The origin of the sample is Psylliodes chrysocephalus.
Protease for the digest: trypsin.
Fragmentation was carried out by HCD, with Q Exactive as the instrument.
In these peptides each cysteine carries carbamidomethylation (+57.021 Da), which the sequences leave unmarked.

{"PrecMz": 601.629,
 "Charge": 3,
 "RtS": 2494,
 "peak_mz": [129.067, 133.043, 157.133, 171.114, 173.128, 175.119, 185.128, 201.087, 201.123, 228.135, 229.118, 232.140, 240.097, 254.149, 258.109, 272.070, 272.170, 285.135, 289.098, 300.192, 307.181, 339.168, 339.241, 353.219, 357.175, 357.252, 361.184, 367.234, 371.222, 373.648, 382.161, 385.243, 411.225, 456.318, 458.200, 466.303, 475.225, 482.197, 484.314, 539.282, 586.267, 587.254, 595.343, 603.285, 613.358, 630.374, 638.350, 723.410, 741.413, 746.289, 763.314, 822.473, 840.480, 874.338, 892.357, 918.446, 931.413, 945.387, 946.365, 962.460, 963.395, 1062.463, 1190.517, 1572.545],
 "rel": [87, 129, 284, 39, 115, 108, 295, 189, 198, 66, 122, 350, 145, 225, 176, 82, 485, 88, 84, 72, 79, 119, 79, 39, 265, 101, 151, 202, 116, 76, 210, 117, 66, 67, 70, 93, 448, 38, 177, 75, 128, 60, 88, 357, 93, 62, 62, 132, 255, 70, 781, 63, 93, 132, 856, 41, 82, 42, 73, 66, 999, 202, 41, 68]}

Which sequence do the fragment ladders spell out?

The neutral mass of the precursor (m/z 601.629, 3+) is 1801.865 Da.

The y ladder begins at 19.018 (water plus a proton) and is read from the C-terminus:
y1 175.119: +156.101 = R
y2 232.140: +57.021 = G
y3 361.184: +129.044 = E
y4 475.225: +114.041 = N
y5 603.285: +128.060 = Q
y6 763.314: +160.029 = C(+57.02)
y7 892.357: +129.043 = E
y8 963.395: +71.038 = A
y9 1062.463: +99.068 = V
y10 1190.517: +128.054 = Q
Last y -> MH+ (whole peptide): 612.36 = a stretch that the mass alone does not identify

b ions in order from the N-terminus, measured from a proton (1.007):
b2 185.128: +184.121 = a mass that would fit A + L/I
b4 385.243: +200.115 = a mass that would fit L/I + S, or T + V
b5 484.314: +99.071 = V
b6 613.358: +129.044 = E
b7 741.413: +128.055 = Q
b8 840.480: +99.067 = V

What the steps support is [184.121 Da][200.115 Da]VEQVAECQNEGR; they leave the rest open.

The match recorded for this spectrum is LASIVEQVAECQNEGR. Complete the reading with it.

- LA: calculated 184.121, observed 184.121
- SI: calculated 200.116, observed 200.115
The whole peptide comes to 1801.863 Da, against 1801.865 measured.

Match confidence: near certain, 99%
Assigned peaks: 175.12 [y1 +R] | 232.14 [y2 +G] | 361.18 [y3 +E] | 475.23 [y4 +N] | 603.29 [y5 +Q] | 763.31 [y6 +C] | 382.16 [y6 2+] | 892.36 [y7 +E] | 963.40 [y8 +A] | 482.20 [y8 2+] | 1062.46 [y9 +V] | 1190.52 [y10 +Q] | 185.13 [b2 +LA] | 385.24 [b4 +SI] | 484.31 [b5 +V] | 613.36 [b6 +E] | 741.41 [b7 +Q] | 840.48 [b8 +V] | 458.20 [y4-NH3] | 746.29 [y6-NH3] | 373.65 [y6-NH3 2+] | 874.34 [y7-H2O] | 945.39 [y8-H2O] | 946.37 [y8-NH3] | 587.25 [y10-NH3 2+] | 254.15 [b3-H2O] | 367.23 [b4-H2O] | 466.30 [b5-H2O] | 595.34 [b6-H2O] | 723.41 [b7-H2O] | 822.47 [b8-H2O] | 157.13 [a2] | 357.25 [a4] | 456.32 [a5] | 171.11 [internal VA] | 173.13 [internal SI-CO] | 201.09 [internal AE] | 201.12 [internal SI] | 228.14 [internal QV] | 229.12 [internal VE] | 240.10 [internal EQ-H2O] | 258.11 [internal EQ] | 289.10 [internal CQ] | 300.19 [internal SIV] | 339.17 [internal VEQ-H2O] | 357.18 [internal VEQ] | 133.04 [imm. C(cam)]